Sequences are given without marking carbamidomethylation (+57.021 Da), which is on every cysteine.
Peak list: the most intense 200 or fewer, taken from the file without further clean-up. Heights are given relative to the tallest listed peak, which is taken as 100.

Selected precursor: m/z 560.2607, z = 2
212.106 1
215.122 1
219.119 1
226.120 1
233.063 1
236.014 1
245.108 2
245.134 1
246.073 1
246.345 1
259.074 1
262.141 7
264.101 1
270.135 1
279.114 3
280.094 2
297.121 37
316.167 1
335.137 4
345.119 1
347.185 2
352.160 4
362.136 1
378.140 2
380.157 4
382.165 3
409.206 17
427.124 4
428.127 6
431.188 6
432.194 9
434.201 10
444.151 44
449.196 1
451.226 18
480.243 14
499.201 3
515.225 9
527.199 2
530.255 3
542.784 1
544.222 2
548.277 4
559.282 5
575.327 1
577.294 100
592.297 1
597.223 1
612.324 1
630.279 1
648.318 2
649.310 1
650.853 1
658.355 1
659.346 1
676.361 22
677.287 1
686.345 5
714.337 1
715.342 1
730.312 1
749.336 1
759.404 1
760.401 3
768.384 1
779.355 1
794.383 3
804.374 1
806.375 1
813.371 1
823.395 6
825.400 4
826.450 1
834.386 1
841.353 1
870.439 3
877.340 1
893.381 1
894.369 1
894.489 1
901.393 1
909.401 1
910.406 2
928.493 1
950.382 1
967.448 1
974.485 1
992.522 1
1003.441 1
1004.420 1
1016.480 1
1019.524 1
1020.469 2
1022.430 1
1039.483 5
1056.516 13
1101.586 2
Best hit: (-17.03)-QGQM(+15.99)VPAFDK (0.99)
Calculated mass: 1118.5066 Da | Mass error: +0.2 ppm | Explained intensity: 62% | Species: Escherichia coli | Order taken from the database: Q1-Q3, D9-K10
Matched peaks:
262.141: y2
409.206: y3
480.243: y4
577.294: y5
676.361: y6
823.395: y7
297.121: b3
444.151: b4
245.108: y2-NH3
658.355: y6-H2O
759.404: y7-CH4SO
806.375: y7-NH3
280.094: b3-NH3
380.157: b4-CH4SO
427.124: b4-NH3
794.383: b8-CH4SO
841.353: b8-NH3
909.401: b9-CH4SO
431.188: internal-PAFD

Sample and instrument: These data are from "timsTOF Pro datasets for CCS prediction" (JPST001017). In terms of species, the sample is from Escherichia coli. Tryptic digest of E. coli proteins, SCX StageTip fractionation, LC-MS/MS on timsTOF Pro with trapped ion mobility. Experimental condition: run type: fraction series; extract: tryptic digest, SCX StageTip fractionation; fraction: SCX fraction 2. Cleaved with trypsin. The mass spectrometer used for acquisition was timsTOF Pro.